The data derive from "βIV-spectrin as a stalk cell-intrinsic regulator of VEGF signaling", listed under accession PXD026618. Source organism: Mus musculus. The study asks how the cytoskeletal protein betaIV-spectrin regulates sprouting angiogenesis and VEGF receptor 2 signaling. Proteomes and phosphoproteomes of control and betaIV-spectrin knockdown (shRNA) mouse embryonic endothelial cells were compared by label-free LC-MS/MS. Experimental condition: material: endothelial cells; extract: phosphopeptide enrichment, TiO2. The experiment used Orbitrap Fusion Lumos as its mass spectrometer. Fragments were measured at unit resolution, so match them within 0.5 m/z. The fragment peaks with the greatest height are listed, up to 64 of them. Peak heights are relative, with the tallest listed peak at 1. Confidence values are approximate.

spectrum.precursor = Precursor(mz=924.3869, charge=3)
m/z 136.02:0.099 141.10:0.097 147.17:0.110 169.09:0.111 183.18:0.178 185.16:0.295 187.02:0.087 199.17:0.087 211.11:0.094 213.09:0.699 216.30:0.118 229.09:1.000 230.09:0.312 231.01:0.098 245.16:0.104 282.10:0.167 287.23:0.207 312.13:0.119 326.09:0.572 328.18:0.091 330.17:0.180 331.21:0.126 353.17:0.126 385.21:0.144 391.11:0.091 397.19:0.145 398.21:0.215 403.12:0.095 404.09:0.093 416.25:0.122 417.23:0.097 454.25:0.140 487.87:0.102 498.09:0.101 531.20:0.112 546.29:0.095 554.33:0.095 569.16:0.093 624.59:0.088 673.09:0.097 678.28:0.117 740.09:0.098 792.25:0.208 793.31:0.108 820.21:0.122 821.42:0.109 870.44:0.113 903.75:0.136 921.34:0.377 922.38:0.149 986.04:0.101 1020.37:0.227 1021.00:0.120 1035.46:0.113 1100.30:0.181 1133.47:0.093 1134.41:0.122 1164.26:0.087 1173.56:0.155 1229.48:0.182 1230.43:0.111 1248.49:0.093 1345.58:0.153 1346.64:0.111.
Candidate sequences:
- APLATGEDDDDEVPDLVENFDEAS(ph)K (confident)
Chemical formula: C113H172N27O52P
Calculated mass: 2770.1382 Da
Explained intensity: 31%
Cleavages seen: 8 of 24
Organism: Mus musculus
Precursor neutral mass: 2770.139 Da
Fragment ions: 141.10 = a2; 147.17 = y1; 169.09 = b2; 282.10 = b3; 287.23 = y3-H3PO4; 353.17 = b4; 385.21 = y3; 416.25 = y4-H3PO4; 454.25 = b5; 531.20 = y5-H3PO4; 678.28 = y6-H3PO4; 792.25 = y7-H3PO4; 793.31 = y7-H3PO4 iso1; 870.44 = b9; 921.34 = y8-H3PO4; 922.38 = y8-H3PO4 iso1; 1020.37 = y9-H3PO4; 1133.47 = y10-H3PO4; 1229.48 = b12; 1230.43 = b12 iso1; 1248.49 = y11-H3PO4; 1345.58 = y12-H3PO4